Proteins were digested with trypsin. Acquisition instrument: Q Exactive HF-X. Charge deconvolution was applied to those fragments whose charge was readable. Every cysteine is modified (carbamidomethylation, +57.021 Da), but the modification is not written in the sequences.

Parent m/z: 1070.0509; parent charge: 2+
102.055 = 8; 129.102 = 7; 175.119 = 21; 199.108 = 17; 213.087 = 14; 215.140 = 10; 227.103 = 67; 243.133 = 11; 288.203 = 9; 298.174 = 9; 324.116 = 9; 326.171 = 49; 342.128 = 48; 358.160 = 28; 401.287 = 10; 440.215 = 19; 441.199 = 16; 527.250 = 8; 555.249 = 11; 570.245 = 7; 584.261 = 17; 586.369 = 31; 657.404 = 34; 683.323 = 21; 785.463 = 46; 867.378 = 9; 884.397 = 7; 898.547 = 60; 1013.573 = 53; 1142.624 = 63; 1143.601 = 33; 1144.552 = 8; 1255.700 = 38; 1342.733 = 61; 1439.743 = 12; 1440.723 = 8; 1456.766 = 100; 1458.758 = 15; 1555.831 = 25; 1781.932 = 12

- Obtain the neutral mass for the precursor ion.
  2138.087 Da, from (m/z − 1.00728) × 2.

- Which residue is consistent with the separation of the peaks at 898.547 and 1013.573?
  That is a gap of 115.026, so it matches aspartate (D) (residue mass 115.027).

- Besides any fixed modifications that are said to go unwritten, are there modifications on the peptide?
  Nope.

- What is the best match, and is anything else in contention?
  IEDPEVNSIEDIQAGQLLR
Reliability: 0.99

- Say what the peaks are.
  m/z 102.055: imm. E
m/z 175.119: y1
m/z 199.108: internal-PE-CO
m/z 213.087: internal-DP
m/z 215.140: a2
m/z 227.103: internal-PE
m/z 243.133: b2
m/z 288.203: y2
m/z 324.116: internal-EDP-H2O
m/z 326.171: internal-PEV
m/z 342.128: internal-EDP
m/z 358.160: b3
m/z 401.287: y3
m/z 440.215: internal-PEVN
m/z 441.199: internal-DPEV
m/z 584.261: b5
m/z 586.369: y5
m/z 657.404: y6
m/z 683.323: b6
m/z 785.463: y7
m/z 867.378: b8-NH3
m/z 884.397: b8
m/z 898.547: y8
m/z 1013.573: y9
m/z 1142.624: y10
m/z 1255.700: y11
m/z 1342.733: y12
m/z 1439.743: y13-NH3
m/z 1456.766: y13
m/z 1555.831: y14
m/z 1781.932: y16

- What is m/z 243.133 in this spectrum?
  m/z 243.133 represents b2, namely the first 2 residues (IE), charge 1+.

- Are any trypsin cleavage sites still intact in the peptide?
  Count: 0.

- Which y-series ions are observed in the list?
  y1, y2, y3, y5, y6, y7, y8, y9, y10, y11, y12, y13, y14 and y16.